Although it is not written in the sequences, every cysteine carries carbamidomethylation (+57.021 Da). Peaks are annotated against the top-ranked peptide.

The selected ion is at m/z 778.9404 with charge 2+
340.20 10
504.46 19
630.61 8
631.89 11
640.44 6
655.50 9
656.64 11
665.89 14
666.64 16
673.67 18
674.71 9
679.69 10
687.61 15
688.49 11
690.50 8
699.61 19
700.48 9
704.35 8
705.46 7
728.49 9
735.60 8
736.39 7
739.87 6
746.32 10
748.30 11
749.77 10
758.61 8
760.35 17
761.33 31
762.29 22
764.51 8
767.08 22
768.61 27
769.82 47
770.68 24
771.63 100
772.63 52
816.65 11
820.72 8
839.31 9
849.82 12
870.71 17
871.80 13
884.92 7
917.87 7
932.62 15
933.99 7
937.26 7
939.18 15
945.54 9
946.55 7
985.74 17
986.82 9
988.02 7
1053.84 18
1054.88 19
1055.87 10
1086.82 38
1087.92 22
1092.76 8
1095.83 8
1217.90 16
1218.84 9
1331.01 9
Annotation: 504.46 y(4) | 771.63 y(7) +PGI | 870.71 y(8) +V | 985.74 y(9) +D | 1086.82 y(10) +T | 1217.90 y(11) +M | 1331.01 y(12) +L | 687.61 b(6) | 1053.84 b(10) | 768.61 b(7)-H2O | 758.61 a(7) | 769.82 parent-H2O++ | 772.63 y(7) isotope | 986.82 y(9) isotope | 1087.92 y(10) isotope | 1218.84 y(11) isotope
Proposed peptide: LILMTDVPGILTDR 99%
Elemental formula: C69H121N17O21S
Monoisotopic mass: 1555.8644 Da
Mass error: +1.2 ppm
Matched intensity: 44%
Bonds covered: 7 of 13
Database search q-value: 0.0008
Residues the ladder does not order: P8-I10, L11-R14

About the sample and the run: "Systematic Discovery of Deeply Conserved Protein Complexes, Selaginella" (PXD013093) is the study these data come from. Sample: Selaginella moellendorffii. Peptides were generated by digestion with trypsin. Spectra from Orbitrap Fusion Lumos. The fragment scans are low resolution (about ±0.5 m/z).